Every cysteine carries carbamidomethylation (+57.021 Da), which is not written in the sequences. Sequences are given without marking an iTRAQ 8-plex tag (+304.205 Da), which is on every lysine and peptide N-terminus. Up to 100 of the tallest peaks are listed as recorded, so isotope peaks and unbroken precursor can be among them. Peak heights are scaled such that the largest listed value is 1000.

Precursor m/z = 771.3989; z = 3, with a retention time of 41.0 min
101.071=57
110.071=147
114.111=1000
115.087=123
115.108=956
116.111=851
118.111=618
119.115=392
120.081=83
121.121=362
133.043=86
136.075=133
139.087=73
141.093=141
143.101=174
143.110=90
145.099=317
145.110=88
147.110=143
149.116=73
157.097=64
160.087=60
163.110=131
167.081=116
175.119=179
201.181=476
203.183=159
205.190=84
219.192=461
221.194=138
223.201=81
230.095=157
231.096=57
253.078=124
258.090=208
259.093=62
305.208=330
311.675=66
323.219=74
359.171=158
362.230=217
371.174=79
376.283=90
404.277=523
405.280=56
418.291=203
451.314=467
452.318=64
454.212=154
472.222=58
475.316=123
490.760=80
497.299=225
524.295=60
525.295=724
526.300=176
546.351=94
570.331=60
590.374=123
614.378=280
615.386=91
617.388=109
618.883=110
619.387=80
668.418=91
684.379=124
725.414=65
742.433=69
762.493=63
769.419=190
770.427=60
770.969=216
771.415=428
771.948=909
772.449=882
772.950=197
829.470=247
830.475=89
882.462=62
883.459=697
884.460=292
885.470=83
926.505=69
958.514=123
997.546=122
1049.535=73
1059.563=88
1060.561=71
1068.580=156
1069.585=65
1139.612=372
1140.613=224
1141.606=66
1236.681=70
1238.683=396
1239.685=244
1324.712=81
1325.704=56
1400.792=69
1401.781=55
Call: GYPFNPCLTESQYK - 99%
Molecular formula: C91[13C]14H158N24[15N]2O30S
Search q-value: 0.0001
Cleavage: one end was not made by the enzyme
Order not fixed by the main ion series: P3-F4, P6-L8
Labelled peaks:
114.111: reporter
115.108: reporter
116.111: reporter
525.295: b2
883.459: b5
118.111: reporter
451.314: y1
119.115: reporter
121.121: reporter
884.460: b5 13C
614.378: y2
829.470: y4
497.299: a2
362.230: b1
769.419: b4
526.300: b2 13C
359.171: int(PFN)
136.075: Y immonium
958.514: y5
615.386: y2 13C
830.475: y4 13C
1059.563: y6
133.043: C(cam) immonium
885.470: b5 13C2
371.174: int(PCL)
1060.561: y6 13C
742.433: y3
725.414: y3-NH3
452.318: y1 13C
770.427: b4 13C
472.222: int(PCLT)
101.071: Q immonium

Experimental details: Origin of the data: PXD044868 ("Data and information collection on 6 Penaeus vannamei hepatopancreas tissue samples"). Origin (species): Penaeus vannamei. Experimental condition: material: hepatopancreas; treatment: white spot syndrome virus infection; time: 12 h post infection. The peptides come from proteins digested with trypsin. The measurements were made on Q Exactive HF.